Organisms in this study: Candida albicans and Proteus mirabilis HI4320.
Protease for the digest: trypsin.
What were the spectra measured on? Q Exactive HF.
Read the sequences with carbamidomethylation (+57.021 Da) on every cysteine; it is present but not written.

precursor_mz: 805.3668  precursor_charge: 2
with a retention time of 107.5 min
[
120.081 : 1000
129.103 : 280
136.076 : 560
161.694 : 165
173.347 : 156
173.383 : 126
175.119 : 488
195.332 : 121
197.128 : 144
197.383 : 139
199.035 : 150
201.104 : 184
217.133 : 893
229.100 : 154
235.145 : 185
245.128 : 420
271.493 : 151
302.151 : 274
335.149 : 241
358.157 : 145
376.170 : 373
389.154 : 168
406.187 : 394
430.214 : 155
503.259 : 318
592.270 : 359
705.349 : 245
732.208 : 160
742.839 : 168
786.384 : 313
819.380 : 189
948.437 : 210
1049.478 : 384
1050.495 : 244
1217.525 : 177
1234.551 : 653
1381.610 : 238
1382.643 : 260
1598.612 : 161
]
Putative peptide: MPFGQTENLWACR, confident, 99%
Mods: only the fixed ones; Chemical formula: C70H104N20O20S2; Calculated mass: 1608.7177 Da; Bond coverage: 10 of 12; Taxon: Proteus mirabilis
Interpreted peaks: {"175.12": "y1", "335.15": "y2", "406.19": "y3", "592.27": "y4", "705.35": "y5", "819.38": "y6", "948.44": "y7", "1049.48": "y8", "1234.55": "y10", "1381.61": "y11", "229.10": "b2", "376.17": "b3", "389.15": "y3-NH3", "1217.53": "y10-NH3", "358.16": "b3-H2O", "201.10": "a2", "217.13": "int(PF-CO)", "245.13": "int(PF)", "302.15": "int(PFG)", "120.08": "imm(F)"}